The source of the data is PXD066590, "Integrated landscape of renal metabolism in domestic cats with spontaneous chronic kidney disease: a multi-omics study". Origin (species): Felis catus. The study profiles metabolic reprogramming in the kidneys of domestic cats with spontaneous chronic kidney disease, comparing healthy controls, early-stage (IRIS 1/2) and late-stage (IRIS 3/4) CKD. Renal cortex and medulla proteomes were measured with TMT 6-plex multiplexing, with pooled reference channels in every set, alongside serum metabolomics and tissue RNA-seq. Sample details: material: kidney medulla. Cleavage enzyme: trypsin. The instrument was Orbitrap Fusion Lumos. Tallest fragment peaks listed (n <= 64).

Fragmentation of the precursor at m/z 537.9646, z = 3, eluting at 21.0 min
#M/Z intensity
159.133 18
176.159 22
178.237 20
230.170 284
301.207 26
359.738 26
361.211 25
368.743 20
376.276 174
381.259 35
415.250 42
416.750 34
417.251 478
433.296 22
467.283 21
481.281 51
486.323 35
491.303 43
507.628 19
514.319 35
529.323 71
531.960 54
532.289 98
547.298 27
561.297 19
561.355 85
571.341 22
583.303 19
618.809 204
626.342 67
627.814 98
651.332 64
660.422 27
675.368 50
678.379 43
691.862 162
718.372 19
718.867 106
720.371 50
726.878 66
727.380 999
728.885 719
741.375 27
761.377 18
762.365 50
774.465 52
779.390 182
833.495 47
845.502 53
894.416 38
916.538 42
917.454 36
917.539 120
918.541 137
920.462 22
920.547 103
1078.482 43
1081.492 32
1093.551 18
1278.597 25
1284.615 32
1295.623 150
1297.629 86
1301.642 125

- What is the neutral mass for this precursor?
  1610.872 Da. Working: subtract the proton mass 1.00728 from the m/z, then multiply by 3.

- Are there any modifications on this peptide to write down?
  Yes. Modification list: a TMT 6/10/11-plex tag on the N-terminus, a TMT 6/10/11-plex tag on K2, carbamidomethylation on C5 and a TMT 6/10/11-plex tag on K7.

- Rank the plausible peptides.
  (tmt)-MK(tmt)DQC(cam)DK(tmt) 0.99

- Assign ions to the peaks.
  230.170 intact tag | 359.738 b2++ | 361.211 b1+ | 376.276 y1+ | 417.251 b3++ | 481.281 b4++ | 491.303 y2+ | 531.960 precursor-H2O+++ | 532.289 precursor-NH3+++ | 561.297 b5++ | 618.809 b6++ | 626.342 y6++ | 651.332 y3+ | 761.377 y4-H2O+ | 762.365 y4-NH3+ | 779.390 y4+ | 833.495 b3+ | 894.416 y5+

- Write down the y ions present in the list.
  y1, y2, y3, y4, y5 and y6.

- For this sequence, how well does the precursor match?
  Against the calculated m/z of 537.9649, the error is -0.6 ppm.

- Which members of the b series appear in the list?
  b1, b2, b3, b4, b5 and b6.

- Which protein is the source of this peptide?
  Clusterin (CLU, A0ABI7ZKA1), residues 307 to 313.